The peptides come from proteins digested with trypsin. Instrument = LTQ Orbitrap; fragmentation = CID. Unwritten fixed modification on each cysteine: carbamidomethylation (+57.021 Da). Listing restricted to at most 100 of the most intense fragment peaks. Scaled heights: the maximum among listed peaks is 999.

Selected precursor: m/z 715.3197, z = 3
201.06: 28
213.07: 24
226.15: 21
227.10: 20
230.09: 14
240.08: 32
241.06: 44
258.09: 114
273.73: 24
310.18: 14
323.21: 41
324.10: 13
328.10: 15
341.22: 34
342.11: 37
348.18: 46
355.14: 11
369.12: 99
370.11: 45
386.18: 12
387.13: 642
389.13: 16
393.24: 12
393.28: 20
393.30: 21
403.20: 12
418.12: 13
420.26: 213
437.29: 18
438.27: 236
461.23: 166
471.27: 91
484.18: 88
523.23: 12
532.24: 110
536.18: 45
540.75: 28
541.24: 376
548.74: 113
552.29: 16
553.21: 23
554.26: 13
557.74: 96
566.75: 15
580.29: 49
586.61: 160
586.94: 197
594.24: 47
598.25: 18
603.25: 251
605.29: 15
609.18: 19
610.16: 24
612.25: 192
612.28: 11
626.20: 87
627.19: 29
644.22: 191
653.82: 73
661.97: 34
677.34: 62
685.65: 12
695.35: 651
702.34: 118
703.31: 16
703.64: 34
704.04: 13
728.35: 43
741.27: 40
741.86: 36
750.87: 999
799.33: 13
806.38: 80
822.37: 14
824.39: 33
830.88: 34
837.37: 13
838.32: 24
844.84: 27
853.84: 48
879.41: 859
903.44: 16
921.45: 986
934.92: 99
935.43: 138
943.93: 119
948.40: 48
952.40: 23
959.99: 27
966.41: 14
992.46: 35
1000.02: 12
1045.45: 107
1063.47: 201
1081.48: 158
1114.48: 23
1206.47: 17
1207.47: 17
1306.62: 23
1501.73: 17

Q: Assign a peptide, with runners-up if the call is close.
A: CPEPCPPPKCPEPCPPPK
Confidence: 99%
Not ruled out: nothing close

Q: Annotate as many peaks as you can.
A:
341.22 → y3 +PPK
438.27 → y4 +P
695.35 → y6 +PC
348.18 → y6(2+)
824.39 → y7 +E
921.45 → y8 +P
461.23 → y8(2+)
1081.48 → y9 +C
541.24 → y9(2+)
605.29 → y10(2+) +K
1306.62 → y11 +P
653.82 → y11(2+)
702.34 → y12(2+) +P
750.87 → y13(2+) +P
830.88 → y14(2+) +C
879.41 → y15(2+) +P
586.61 → y15(3+)
943.93 → y16(2+) +E
992.46 → y17(2+) +P
661.97 → y17(3+)
258.09 → b2 +CP
387.13 → b3 +E
484.18 → b4 +P
644.22 → b5 +C
741.27 → b6 +P
838.32 → b7 +P
1063.47 → b9 +PK
532.24 → b9(2+)
612.25 → b10(2+) +C
853.84 → b14(2+)
226.15 → y2-18
323.21 → y3-18
420.26 → y4-18
806.38 → y7-18
903.44 → y8-18
741.86 → y13-18(2+)
822.37 → y14-17(2+)
934.92 → y16-18(2+)
240.08 → b2-18
369.12 → b3-18
626.20 → b5-18
1045.45 → b9-18
523.23 → b9-18(2+)
1206.47 → b10-17
603.25 → b10-18(2+)
844.84 → b14-18(2+)
230.09 → a2
227.10 → int. PE
355.14 → int. PCP
386.18 → int. PKC
580.29 → int. PPPKC
612.28 → int. PKCPE
677.34 → int. PCPPPK
586.94 → y15(3+)+i
935.43 → y16-18(2+)+i
1207.47 → b10-17+i